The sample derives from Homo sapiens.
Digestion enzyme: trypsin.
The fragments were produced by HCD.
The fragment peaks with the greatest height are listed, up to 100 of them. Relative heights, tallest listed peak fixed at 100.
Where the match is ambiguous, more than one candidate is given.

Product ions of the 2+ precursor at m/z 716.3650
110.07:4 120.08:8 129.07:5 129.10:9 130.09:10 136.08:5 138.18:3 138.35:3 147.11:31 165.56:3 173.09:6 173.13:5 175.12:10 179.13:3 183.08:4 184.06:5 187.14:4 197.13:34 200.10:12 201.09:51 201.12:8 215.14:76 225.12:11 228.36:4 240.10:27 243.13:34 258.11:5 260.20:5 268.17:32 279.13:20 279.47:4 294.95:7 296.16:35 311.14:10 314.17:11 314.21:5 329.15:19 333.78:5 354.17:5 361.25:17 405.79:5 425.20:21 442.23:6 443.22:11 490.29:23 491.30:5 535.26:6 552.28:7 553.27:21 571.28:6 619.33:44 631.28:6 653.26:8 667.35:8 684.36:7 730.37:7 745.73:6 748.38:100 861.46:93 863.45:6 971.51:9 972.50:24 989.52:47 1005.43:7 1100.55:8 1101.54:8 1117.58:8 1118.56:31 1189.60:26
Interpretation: ELAQ[+0.9840]QIEEETIK (very high)
Modified residues: deamidation on Q4; Precursor mass error: +1.0 ppm; Species: Homo sapiens; Order not fixed by the main ion series: E1-L2
What each peak is: 129.10 -> y1-18 | 130.09 -> y1-17 | 147.11 -> y1 | 173.09 -> AQ[+0.9840]-28 internal | 201.09 -> AQ[+0.9840] internal | 215.14 -> a2 | 225.12 -> b2-18 | 243.13 -> b2 | 258.11 -> Q[+0.9840]Q internal | 260.20 -> y2 | 296.16 -> b3-18 | 314.17 -> b3 | 329.15 -> AQ[+0.9840]Q internal | 361.25 -> y3 | 425.20 -> b4-18 | 443.22 -> b4 | 490.29 -> y4 | 553.27 -> b5-18 | 571.28 -> b5 | 619.33 -> y5 | 684.36 -> b6 | 730.37 -> y6-18 | 748.38 -> y6 | 861.46 -> y7 | 971.51 -> y8-18 | 972.50 -> y8-17 | 989.52 -> y8 | 1100.55 -> y9-18 | 1101.54 -> y9-17 | 1118.56 -> y9 | 1189.60 -> y10